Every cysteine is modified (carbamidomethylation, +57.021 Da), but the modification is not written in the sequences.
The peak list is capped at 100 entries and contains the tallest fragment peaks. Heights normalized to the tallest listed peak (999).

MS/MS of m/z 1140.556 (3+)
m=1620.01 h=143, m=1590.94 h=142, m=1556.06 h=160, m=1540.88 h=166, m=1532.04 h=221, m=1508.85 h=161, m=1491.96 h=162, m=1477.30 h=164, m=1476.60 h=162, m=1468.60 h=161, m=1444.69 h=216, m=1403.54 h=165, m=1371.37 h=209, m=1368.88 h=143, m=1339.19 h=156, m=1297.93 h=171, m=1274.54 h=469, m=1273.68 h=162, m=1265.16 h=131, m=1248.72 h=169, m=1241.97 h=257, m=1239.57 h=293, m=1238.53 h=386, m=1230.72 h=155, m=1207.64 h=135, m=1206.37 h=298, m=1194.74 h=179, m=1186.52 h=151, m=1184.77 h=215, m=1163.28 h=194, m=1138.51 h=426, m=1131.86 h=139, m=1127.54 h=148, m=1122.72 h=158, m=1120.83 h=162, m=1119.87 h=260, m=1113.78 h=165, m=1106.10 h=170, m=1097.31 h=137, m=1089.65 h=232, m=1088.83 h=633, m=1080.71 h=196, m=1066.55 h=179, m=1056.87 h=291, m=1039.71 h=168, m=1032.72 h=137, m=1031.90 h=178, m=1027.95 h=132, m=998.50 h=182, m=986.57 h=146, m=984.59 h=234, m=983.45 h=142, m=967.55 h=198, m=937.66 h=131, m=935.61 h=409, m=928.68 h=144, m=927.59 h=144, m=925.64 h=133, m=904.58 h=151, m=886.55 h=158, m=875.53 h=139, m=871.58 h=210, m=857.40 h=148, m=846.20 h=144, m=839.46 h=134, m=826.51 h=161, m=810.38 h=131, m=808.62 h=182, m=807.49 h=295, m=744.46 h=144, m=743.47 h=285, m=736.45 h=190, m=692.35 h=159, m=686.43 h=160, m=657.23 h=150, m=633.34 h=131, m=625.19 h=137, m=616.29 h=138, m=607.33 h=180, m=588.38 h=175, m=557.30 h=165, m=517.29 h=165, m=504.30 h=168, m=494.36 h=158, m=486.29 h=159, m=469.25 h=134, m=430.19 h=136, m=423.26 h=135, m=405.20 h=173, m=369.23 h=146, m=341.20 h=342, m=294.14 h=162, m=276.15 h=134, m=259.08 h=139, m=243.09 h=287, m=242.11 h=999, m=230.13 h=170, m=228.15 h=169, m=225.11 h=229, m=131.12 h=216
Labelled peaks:
ion	m/z
b2	242.11
y2	294.14
b3	341.20
y3	423.26
b4	469.25
y4	494.36
y5	607.33
b5	616.29
y6	736.45
y7	807.49
y7 isotope	808.62
y15^2+	846.20
b8-18	927.59
y8	935.61
y18^2+	1031.90
y19^2+	1088.83
y10	1119.87
y10 isotope	1120.83
b10-18	1127.54
y20^2+	1138.51
y21^2+	1194.74
y11-18	1230.72
y22^2+	1238.53
y11	1248.72
y23^2+	1273.68
y26^2+	1476.60
y14	1620.01
Rank 1: LQVQM[Oxidation]EEASLVNENQAEEIEALKAELAEM[Oxidation]K (99%)
Calculated mass: 3418.6484 Da
Explained intensity: 34%
Cleavages seen: 21 of 29
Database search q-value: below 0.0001
From protein: Myosin light chain 3, related protein (TGME49_250840, S8EP93)
Species: Toxoplasma gondii
Residues whose order the peaks leave open: L1-Q2, E13-Q15, E17-I19, A21-L22, M29-K30

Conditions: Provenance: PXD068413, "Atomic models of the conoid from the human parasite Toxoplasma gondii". Species: Toxoplasma gondii. enzyme=trypsin. Instrument of acquisition: Orbitrap Eclipse. Fragment masses are of low resolution, good to about 0.5 m/z.